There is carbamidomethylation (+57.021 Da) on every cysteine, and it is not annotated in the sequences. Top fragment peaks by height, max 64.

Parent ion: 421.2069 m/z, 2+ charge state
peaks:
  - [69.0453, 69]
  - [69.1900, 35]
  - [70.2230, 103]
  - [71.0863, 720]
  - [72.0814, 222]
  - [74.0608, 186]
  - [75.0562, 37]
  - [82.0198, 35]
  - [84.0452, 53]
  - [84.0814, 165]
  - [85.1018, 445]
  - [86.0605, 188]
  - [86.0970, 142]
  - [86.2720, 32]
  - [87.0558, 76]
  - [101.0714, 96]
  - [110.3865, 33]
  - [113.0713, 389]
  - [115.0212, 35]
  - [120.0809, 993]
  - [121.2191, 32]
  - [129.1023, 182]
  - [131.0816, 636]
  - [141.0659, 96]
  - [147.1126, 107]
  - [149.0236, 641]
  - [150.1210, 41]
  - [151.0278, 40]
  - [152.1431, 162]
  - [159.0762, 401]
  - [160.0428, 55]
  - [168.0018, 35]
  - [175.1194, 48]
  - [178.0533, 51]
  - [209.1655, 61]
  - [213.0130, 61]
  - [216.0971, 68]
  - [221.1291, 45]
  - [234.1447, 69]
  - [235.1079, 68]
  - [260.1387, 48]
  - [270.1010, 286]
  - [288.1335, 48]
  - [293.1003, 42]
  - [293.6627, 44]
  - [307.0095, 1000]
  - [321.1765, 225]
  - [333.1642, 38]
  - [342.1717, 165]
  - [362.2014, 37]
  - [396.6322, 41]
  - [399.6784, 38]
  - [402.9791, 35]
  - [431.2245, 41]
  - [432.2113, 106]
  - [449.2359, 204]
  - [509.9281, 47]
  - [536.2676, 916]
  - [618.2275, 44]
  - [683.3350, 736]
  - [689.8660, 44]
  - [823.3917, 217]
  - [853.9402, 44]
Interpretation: GTFSQSSK
Assignment confidence: near certain, 99%
Modified residues: none | Monoisotopic mass: 840.3977 Da | Mass error: +1.8 ppm | Intensity explained: 49% | Bond coverage: 6 of 7 | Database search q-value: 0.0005 | Residues whose order the peaks leave open: G1-T2
Ion assignments:
immonium T: 74.0608
immonium Q-NH3: 84.0452
immonium K-NH3: 84.0814
immonium Q: 101.0714
immonium F: 120.0809
y1-H2O: 129.1023
a2: 131.0816
b2-H2O: 141.0659
y1: 147.1126
b2: 159.0762
SQ internal: 216.0971
y2: 234.1447
FS internal: 235.1079
b3-H2O: 288.1335
y3: 321.1765
y6-H2O++: 333.1642
y6++: 342.1717
y4-H2O: 431.2245
y4-NH3: 432.2113
y4: 449.2359
y5: 536.2676
y6: 683.3350

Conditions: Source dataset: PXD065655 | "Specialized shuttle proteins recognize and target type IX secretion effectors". Species sampled: Flavobacterium johnsoniae. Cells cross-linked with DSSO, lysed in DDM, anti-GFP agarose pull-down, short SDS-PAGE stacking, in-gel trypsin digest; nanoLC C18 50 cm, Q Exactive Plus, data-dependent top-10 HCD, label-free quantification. Recorded for this sample: strain: CJ1827 (streptomycin-resistant derivative of ATCC 17061); material: cell lysate; medium: Casitone Yeast Extract (CYE); extract: anti-GFP co-immunoprecipitation after DSSO cross-linking. Digest: trypsin. The mass spectrometer was Q Exactive Plus. Multiply charged fragments may be listed at their singly charged m/z, since the data were charge-deconvoluted.